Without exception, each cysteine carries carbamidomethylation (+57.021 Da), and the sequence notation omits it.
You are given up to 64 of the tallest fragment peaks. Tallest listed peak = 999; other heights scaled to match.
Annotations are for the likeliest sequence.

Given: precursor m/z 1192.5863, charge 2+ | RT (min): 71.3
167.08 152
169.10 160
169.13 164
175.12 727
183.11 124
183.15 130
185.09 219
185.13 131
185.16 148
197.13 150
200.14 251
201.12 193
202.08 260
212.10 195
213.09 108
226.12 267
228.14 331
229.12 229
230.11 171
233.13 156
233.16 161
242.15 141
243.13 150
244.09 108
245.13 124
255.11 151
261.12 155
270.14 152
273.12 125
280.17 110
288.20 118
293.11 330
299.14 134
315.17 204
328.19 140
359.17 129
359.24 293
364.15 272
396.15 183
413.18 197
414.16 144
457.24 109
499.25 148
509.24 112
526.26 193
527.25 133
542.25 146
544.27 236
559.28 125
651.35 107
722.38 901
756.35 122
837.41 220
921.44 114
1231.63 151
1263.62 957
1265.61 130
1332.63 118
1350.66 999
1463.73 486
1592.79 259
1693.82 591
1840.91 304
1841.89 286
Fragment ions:
175.12: y1 +R
288.20: y2 +L
359.24: y3 +A
651.35: y5 +YE
722.38: y6 +A
837.41: y7 +D
1263.62: y11
1350.66: y12 +S
1463.73: y13 +I
1592.79: y14 +E
1693.82: y15 +T
1840.91: y16 +F
230.11: b3 +SAA
544.27: b6 +SNL
921.44: b9 +FTE
1332.63: y12-H2O
212.10: b3-H2O
299.14: b4-H2O
413.18: b5-H2O
414.16: b5-NH3
526.26: b6-H2O
527.25: b6-NH3
167.08: internal SP-H2O
183.11: internal IS-H2O
185.09: internal SP
185.13: internal AL
200.14: internal NL-CO
201.12: internal IS
202.08: internal SN
228.14: internal NL
243.13: internal EI
255.11: internal ASN-H2O
273.12: internal ASN
293.11: internal YE
315.17: internal SNL
364.15: internal AYE
542.25: internal PSLED
Proposed peptides:
1) SAASNLFTEISPSLEDAYEALR: secure, 99%
Modified residues: none
Theoretical neutral mass: 2383.1543 Da
Error: +1.6 ppm
Intensity explained: 72%
Bond coverage: 13 of 21
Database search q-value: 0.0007
Observed mass: 2383.158 Da
Order taken from the database: S1-A3, S4-L6, P12-E15, Y18-E19

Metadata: Proteolytic enzyme: trypsin. The technique used to fragment the peptides was HCD.